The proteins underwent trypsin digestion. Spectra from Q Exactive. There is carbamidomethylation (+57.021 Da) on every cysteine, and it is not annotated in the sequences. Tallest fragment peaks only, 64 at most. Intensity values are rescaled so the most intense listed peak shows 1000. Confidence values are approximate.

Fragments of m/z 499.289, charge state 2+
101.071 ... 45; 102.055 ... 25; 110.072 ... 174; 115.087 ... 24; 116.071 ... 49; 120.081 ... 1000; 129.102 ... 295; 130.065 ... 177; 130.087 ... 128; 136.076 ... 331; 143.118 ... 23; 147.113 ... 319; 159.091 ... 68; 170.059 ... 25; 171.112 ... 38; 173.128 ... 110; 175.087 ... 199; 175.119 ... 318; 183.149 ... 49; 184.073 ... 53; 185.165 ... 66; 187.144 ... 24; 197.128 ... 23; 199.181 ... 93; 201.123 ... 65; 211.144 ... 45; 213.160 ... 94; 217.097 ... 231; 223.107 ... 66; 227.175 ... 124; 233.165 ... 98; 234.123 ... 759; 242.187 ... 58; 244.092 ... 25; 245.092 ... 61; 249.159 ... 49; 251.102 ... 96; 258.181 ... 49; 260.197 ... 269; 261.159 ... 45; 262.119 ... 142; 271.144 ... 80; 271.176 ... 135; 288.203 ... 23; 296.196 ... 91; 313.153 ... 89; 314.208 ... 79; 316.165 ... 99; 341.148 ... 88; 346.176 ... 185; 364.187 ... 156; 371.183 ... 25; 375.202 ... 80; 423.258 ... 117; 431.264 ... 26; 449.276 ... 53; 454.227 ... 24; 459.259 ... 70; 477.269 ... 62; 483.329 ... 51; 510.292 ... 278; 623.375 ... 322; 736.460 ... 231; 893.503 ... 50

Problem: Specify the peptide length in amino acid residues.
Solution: Residues: 8.

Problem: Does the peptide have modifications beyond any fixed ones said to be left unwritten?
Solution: No modifications to list.

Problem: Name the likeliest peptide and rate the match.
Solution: NFLLSYLK
Assignment confidence: 0.99

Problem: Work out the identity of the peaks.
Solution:
- imm(F), 120.081
- a2, 234.123
- imm(Y), 136.076
- y5, 623.375
- y1, 147.113
- y1-H2O, 129.102
- y4, 510.292
- y2, 260.197
- y6, 736.460
- internal LSY-H2O, 346.176
- internal LSY, 364.187
- b2, 262.119
- y1-NH3, 130.087
- internal LL, 227.175
- y3, 423.258
- internal LS-CO, 173.128
- internal FL-CO, 233.165
- internal SY, 251.102
- internal LL-CO, 199.181
- internal LLS-H2O, 296.196
- b3, 375.202
- internal LLS, 314.208
- internal SY-CO, 223.107
- internal LS, 201.123
- internal LLSY, 477.269
- b2-NH3, 245.092
- y2-H2O, 242.187
- internal FL, 261.159

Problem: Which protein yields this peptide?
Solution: Nudix hydrolase domain-containing protein (NCU07889, Q7SB05), residues 894 to 901.

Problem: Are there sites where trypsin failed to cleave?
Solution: No site was missed.

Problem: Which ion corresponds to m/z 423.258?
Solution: m/z 423.258 corresponds to y3, i.e. the last 3 residues (YLK), charge 1+.

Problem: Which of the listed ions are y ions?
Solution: y1, y2, y3, y4, y5 and y6.